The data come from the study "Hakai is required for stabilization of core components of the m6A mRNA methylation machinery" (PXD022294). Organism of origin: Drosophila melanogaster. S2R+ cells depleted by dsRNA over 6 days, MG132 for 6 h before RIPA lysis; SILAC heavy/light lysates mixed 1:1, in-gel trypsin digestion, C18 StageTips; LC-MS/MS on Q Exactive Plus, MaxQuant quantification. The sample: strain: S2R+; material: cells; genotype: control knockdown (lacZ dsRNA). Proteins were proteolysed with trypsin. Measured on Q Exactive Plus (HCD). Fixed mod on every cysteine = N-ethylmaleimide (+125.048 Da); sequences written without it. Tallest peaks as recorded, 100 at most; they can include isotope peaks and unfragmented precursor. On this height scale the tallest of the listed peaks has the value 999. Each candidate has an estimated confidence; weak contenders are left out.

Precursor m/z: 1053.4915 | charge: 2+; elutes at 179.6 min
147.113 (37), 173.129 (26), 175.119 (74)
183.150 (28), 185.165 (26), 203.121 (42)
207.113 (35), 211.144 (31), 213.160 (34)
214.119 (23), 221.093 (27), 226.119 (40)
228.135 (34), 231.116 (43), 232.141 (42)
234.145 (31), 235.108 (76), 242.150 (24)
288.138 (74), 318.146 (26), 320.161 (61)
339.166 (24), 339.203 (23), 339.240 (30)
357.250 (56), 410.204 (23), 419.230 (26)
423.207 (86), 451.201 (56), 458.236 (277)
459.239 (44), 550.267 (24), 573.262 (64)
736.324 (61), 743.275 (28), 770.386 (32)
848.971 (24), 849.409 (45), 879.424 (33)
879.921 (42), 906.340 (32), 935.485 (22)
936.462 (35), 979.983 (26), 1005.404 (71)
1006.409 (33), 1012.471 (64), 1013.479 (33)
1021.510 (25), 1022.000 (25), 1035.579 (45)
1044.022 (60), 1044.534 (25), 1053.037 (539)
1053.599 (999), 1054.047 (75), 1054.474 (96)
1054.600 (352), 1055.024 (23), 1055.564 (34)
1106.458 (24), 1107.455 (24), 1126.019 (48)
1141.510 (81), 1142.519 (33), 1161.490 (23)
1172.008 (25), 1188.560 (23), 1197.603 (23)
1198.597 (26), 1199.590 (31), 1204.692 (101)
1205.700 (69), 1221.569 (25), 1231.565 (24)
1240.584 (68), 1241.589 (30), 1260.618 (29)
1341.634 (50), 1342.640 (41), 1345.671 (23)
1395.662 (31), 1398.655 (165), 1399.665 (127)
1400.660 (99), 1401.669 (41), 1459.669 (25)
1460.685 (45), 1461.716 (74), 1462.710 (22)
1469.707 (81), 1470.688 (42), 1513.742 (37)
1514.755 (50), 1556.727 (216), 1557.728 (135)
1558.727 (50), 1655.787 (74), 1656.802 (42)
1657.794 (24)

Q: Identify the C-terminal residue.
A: R, that is, arginine.

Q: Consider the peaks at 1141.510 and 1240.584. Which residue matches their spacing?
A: The gap amounts to 99.074; the matching residue is valine (V) at residue mass 99.068.

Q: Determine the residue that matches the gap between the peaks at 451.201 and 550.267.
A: The gap equals 99.066 and corresponds to valine (V), which has a residue mass of 99.068.

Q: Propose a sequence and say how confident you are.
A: MVGYVSAGTVEYLYDPEGR
Posterior probability: 99%

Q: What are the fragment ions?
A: 458.24 -> y4, 1556.73 -> y14, 1398.66 -> y12, 1557.73 -> y14 iso1, 1399.67 -> y12 iso1, 1400.66 -> y12 iso2, 423.21 -> a4, 1141.51 -> y9, 175.12 -> y1, 1655.79 -> y15, 288.14 -> b3, 1240.58 -> y10, 1012.47 -> y8, 573.26 -> y5, 736.32 -> y6, 320.16 -> internal-VGY, 451.20 -> b4, 1558.73 -> y14 iso2, 1341.63 -> y11, 849.41 -> y7, 459.24 -> y4 iso1, 231.12 -> b2, 203.12 -> a2, 1656.80 -> y15 iso1, 232.14 -> y2, 1342.64 -> y11 iso1, 1401.67 -> y12 iso3, 1013.48 -> y8 iso1, 1142.52 -> y9 iso1, 1241.59 -> y10 iso1, 419.23 -> internal-VGYV, 1657.79 -> y15 iso2, 550.27 -> b5

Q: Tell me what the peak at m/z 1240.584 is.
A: m/z 1240.584 is labelled y10, which refers to the last 10 residues (VEYLYDPEGR), charge 1+.

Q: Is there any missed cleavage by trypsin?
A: Zero.

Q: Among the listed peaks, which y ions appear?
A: y1, y2, y4, y5, y6, y7, y8, y9, y10, y11, y12, y14 and y15.

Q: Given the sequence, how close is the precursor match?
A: Calculation gives m/z 1053.4961, hence an error of -4.3 ppm.